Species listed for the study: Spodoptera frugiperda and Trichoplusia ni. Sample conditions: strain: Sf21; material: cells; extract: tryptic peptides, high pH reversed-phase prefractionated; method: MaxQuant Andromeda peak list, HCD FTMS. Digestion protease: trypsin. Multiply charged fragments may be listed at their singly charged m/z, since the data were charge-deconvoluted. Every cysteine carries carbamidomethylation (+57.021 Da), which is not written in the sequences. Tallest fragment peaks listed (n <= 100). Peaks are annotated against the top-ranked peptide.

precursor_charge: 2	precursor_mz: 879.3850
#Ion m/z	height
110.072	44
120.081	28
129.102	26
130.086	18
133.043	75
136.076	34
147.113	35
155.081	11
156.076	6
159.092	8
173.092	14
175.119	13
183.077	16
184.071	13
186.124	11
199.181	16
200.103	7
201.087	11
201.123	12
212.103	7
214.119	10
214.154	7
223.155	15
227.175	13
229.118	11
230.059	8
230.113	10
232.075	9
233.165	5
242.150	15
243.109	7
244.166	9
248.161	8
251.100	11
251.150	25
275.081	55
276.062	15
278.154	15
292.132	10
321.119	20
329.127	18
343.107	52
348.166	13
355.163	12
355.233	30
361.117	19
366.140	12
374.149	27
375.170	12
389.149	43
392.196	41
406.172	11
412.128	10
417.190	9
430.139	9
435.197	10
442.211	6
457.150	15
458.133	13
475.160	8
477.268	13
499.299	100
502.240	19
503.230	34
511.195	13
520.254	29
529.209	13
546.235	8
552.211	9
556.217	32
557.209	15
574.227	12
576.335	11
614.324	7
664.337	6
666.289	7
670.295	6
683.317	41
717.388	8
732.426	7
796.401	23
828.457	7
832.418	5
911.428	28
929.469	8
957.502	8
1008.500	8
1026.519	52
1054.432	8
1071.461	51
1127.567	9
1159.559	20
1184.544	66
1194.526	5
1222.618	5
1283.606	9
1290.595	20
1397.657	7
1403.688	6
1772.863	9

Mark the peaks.
m/z 147.113: y1 +K
m/z 278.154: y2 +M
m/z 392.196: y3 +N
m/z 520.254: y4 +Q
m/z 683.317: y5 +Y
m/z 796.401: y6 +L
m/z 911.428: y7 +D
m/z 1071.461: y8 +C
m/z 1184.544: y9 +L
m/z 1283.606: y10 +V
m/z 1397.657: y11 +N
m/z 201.087: b2 +EA
m/z 361.117: b3 +C
m/z 475.160: b4 +N
m/z 574.227: b5 +V
m/z 129.102: y1-H2O
m/z 130.086: y1-NH3
m/z 375.170: y3-NH3
m/z 502.240: y4-H2O
m/z 503.230: y4-NH3
m/z 666.289: y5-NH3
m/z 1054.432: y8-NH3
m/z 183.077: b2-H2O
m/z 343.107: b3-H2O
m/z 457.150: b4-H2O
m/z 458.133: b4-NH3
m/z 556.217: b5-H2O
m/z 173.092: a2
m/z 546.235: a5
m/z 374.149: int CNV
m/z 389.149: int LCD
m/z 406.172: int YQN
m/z 552.211: int CDLY
m/z 133.043: Imm-C(cam)
m/z 136.076: Imm-Y

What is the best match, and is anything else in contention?
EACNVLCDLYQNMK [0.99]

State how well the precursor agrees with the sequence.
Expected m/z 879.3864; deviation -1.6 ppm.